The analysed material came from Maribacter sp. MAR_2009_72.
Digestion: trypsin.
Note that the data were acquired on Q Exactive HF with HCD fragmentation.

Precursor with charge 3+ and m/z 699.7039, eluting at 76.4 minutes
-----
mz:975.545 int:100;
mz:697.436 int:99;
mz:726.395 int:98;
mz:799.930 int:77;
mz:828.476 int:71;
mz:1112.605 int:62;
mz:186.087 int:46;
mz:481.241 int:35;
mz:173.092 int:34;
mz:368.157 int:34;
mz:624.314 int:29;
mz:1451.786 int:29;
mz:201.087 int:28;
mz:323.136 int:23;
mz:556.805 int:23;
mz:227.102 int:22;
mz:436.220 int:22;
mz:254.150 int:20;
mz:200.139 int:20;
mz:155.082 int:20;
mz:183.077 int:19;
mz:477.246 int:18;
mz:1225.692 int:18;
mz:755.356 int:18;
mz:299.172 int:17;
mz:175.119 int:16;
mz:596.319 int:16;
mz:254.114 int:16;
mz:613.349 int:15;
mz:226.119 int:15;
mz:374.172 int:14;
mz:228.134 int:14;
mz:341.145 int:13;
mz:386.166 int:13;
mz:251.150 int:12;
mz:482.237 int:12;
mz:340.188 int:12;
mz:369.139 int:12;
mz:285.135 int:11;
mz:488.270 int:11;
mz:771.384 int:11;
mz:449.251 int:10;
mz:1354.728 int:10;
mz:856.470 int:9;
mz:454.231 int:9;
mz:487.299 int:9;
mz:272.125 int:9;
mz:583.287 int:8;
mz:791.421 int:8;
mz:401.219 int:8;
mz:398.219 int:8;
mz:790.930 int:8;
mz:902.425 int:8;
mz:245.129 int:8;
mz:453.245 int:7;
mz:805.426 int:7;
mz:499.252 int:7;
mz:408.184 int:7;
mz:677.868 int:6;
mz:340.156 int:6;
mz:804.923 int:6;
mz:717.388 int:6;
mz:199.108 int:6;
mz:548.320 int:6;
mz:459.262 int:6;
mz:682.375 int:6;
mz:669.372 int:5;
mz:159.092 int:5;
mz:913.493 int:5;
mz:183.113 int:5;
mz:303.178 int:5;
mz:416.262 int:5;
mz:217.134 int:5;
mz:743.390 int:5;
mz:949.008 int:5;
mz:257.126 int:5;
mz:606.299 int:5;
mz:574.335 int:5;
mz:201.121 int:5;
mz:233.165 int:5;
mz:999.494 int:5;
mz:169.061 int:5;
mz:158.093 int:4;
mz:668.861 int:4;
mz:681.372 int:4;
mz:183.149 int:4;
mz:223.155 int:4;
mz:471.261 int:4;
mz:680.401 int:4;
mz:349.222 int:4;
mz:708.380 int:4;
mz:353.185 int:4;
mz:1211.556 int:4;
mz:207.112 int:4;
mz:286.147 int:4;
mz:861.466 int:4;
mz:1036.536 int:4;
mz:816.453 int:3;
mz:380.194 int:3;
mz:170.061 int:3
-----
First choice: EAANIFPELHFMPIALQR (99%)
Modifications: none | Explained intensity: 77% | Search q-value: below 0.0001 | Residues the ladder does not order: E1-A2, P13-I14
What each peak is: y1-NH3+ at 158.09, a2+ at 173.09, y1+ at 175.12, b2-H2O+ at 183.08, internal AN at 186.09, internal PE-CO at 199.11, internal NI-CO at 200.14, b2+ at 201.09, internal FP-CO at 217.13, internal LH-CO at 223.16, internal PE at 227.10, internal NI at 228.13, internal FP at 245.13, internal LH at 251.15, b3-H2O+ at 254.11, internal AAN at 257.13, b3+ at 272.13, internal HF at 285.14, internal ANI at 299.17, y2+ at 303.18, internal PEL at 340.19, y6++ at 349.22, b4-H2O+ at 368.16, b4-NH3+ at 369.14, internal FPE at 374.17, internal ELH at 380.19, b4+ at 386.17, internal LHF at 398.22, y3+ at 416.26, internal PELH at 477.25, b5-H2O+ at 481.24, y4+ at 487.30, b5+ at 499.25, y9++ at 556.81, y10++ at 613.35, internal PELHF at 624.31, y11-H2O++ at 668.86, y11++ at 677.87, y6+ at 697.44, y12-H2O++ at 717.39, y12++ at 726.40, internal PELHFM at 755.36, y13-H2O++ at 790.93, y13-NH3++ at 791.42, y13++ at 799.93, y7+ at 828.48, y14++ at 856.47, y15++ at 913.49, y16++ at 949.01, y8+ at 975.55, y9+ at 1112.61, y10+ at 1225.69, y11+ at 1354.73, y12+ at 1451.79